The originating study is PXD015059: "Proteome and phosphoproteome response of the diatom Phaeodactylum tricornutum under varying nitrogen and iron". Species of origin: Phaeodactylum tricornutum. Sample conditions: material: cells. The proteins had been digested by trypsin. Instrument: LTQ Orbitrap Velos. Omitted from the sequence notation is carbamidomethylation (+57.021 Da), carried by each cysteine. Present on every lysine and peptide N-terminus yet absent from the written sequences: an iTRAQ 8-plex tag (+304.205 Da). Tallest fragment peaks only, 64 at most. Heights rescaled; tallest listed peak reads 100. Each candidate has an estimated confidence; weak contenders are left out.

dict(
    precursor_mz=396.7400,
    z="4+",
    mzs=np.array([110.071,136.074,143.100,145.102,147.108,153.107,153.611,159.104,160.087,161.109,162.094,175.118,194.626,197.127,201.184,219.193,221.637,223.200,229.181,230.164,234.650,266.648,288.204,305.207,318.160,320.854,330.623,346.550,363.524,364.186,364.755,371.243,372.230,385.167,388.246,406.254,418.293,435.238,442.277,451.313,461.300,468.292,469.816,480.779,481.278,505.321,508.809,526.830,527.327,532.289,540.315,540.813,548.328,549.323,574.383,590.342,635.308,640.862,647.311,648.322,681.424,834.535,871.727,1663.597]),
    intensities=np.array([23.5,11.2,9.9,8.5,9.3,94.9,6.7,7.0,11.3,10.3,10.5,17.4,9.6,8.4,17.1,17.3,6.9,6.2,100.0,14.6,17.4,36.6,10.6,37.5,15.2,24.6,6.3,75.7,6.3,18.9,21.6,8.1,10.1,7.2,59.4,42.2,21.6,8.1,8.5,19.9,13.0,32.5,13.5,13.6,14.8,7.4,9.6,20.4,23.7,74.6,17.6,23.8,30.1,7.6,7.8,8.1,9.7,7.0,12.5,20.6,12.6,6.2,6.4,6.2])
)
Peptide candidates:
* TVKDPM(+15.99)LR (almost certain, 99%)
Formula: C55[13C]14H122N18[15N]2O19S; Monoisotopic mass: 1582.9326 Da; Error: -1.1 ppm; Explained intensity: 26%; Backbone bonds with an ion: 7 of 7; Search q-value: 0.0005; From protein: Mg-protoporphyrin IX chelatase (chlI, A0A6B9XTZ5); Position in protein: 217-224; Taxon: Phaeodactylum tricornutum; Observed mass: 1582.931 Da
Peak identities: y1 (175.12) | y4-CH4SO++ (234.65) | y4++ (266.65) | y2 (288.20) | b1 (406.25) | y3 (435.24) | y4-CH4SO (468.29) | b2 (505.32) | b4++ (526.83) | b4++ isotope (527.33) | y4 (532.29) | y6++ (540.32) | y5 (647.31)